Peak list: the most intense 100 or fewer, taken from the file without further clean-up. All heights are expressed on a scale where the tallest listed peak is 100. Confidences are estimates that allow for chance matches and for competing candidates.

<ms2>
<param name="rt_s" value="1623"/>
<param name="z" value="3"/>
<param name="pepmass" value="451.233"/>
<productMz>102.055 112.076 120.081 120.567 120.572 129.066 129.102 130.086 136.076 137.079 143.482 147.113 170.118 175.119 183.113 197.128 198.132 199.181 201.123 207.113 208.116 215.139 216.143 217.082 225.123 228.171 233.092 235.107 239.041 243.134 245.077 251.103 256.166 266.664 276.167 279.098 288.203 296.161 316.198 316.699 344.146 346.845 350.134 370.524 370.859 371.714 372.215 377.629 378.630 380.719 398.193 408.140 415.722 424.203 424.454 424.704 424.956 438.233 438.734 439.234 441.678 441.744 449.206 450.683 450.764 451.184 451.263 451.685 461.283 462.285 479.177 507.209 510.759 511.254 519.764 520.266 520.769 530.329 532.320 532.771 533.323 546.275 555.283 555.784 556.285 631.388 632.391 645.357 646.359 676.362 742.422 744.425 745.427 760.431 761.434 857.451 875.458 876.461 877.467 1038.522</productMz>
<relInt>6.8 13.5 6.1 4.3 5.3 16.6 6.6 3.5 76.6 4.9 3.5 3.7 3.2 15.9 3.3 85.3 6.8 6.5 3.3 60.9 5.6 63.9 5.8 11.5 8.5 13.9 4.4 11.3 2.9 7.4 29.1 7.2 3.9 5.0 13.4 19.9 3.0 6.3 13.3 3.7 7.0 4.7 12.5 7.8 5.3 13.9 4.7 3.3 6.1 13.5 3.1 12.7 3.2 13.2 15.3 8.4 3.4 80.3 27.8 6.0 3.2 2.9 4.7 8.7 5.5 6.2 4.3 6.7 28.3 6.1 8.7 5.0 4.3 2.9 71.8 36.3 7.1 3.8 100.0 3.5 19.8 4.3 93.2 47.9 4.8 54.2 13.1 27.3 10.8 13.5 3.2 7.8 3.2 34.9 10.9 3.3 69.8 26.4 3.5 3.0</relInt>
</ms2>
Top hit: EIAYDEVAK[Carbamidomethyl]TR
Estimated confidence: 90%
Mods: carbamidomethylation on K9 | Elemental formula: C58H94N16O21 | Calculated mass: 1350.6779 Da | Intensity explained: 77% | Cleavages seen: 9 of 10 | Source protein: Mitotic chromosome and X-chromosome-associated protein mix-1 (mix-1, Q09591) | Location: 652-662 | Organism: Caenorhabditis elegans | Observed mass: 1350.677 Da | Order not fixed by the main ion series: E1-I2
Identified fragments:
| m/z | ion |
|---|---|
| 532.320 | y4 |
| 555.283 | y9^2+ |
| 438.233 | y7^2+ |
| 136.076 | immonium Y |
| 519.764 | y8^2+ |
| 875.458 | y7 |
| 215.139 | a2 |
| 207.113 | internal-AY-28 |
| 631.388 | y5 |
| 555.784 | y9^2+ iso1 |
| 520.266 | y8^2+ iso1 |
| 760.431 | y6 |
| 245.077 | internal-DE |
| 461.283 | y3 |
| 438.734 | y7^2+ iso1 |
| 876.461 | y7 iso1 |
| 279.098 | internal-YD |
| 533.323 | y4 iso1 |
| 175.119 | y1 |
| 371.714 | y6-18^2+ |
| 380.719 | y6^2+ |
| 276.167 | y2 |
| 316.198 | y5^2+ |
| 632.391 | y5 iso1 |
| 408.140 | internal-YDE |
| 350.134 | internal-AYD |
| 217.082 | internal-DE-28 |
| 235.107 | internal-AY |
| 761.434 | y6 iso1 |
| 479.177 | internal-AYDE |
| 225.123 | b2-18 |
| 370.524 | y9^3+ |
| 243.134 | b2 |
| 251.103 | internal-YD-28 |
| 520.769 | y8^2+ iso2 |
| 344.146 | internal-DEV |
| 102.055 | a1 |
| 296.161 | b3-18 |
| 462.285 | y3 iso1 |
| 439.234 | y7^2+ iso2 |
| 216.143 | a2 iso1 |
| 208.116 | internal-AY-28 iso1 |
| 370.859 | y9^3+ iso1 |
| 507.209 | internal-YDEV |
| 266.664 | y4^2+ |
| 137.079 | immonium Y iso1 |
| 556.285 | y9^2+ iso2 |
| 372.215 | y6-18^2+ iso1 |
| 346.845 | y8^3+ |
| 546.275 | y9-18^2+ |
| 510.759 | y8-18^2+ |
| 316.699 | y5^2+ iso1 |
| 877.467 | y7 iso2 |
| 857.451 | y7-18 |
| 742.422 | y6-18 |
| 1038.522 | y8 |
| 511.254 | y8-17^2+ |

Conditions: Sample species: Caenorhabditis elegans. Conditions of this sample: treatment: BS3 cross-linking; dose: 0.5 mM BS3; extract: in-gel trypsin digest of cross-linked bands. For digestion, trypsin was used. These spectra were measured on Orbitrap Ascend.